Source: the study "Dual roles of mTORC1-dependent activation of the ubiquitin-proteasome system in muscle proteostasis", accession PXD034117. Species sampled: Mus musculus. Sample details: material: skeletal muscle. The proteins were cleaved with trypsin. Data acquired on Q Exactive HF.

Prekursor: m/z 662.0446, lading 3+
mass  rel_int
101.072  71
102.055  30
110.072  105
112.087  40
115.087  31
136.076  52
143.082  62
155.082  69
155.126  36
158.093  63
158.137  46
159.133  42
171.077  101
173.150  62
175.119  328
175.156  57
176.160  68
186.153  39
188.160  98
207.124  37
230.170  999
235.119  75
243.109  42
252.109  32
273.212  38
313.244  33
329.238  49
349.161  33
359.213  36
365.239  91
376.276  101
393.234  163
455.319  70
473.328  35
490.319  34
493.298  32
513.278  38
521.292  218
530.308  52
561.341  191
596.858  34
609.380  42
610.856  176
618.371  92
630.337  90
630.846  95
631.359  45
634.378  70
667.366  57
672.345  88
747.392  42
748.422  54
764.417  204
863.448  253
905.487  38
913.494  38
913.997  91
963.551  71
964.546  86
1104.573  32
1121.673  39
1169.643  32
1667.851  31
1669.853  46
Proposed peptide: [+229.1629]-YQINDK[+229.1629]PHNQIR
Confidence: high, 99%
Alternatives: none in contention
PTMs: a TMT 6/10/11-plex tag on the N-terminus and a TMT 6/10/11-plex tag on K6; Chemical formula: C82[13C]8H144N24[15N]2O24; Source protein: Large ribosomal subunit protein mL65 (Mrps30, Q9D0G0); Precursor neutral mass: 1983.112 Da; Order not shown by the fragments: N9-I11
Annotation:
101.072: imm Q
110.072: imm H
112.087: imm R-17
136.076: imm Y
158.093: y1-17
175.119: y1
207.124: int. PH-28
230.170: cleaved tag
235.119: int. PH
243.109: int. NQ
252.109: int. HN
349.161: int. PHN
365.239: a1
393.234: b1
455.319: int. K[+229.1629]P
493.298: a2
513.278: y4-17
521.292: b2
530.308: y4
561.341: y7^2
610.856: b6^2
634.378: b3
667.366: y5
747.392: y6-17
748.422: b4
764.417: y6
863.448: b5
1121.673: y7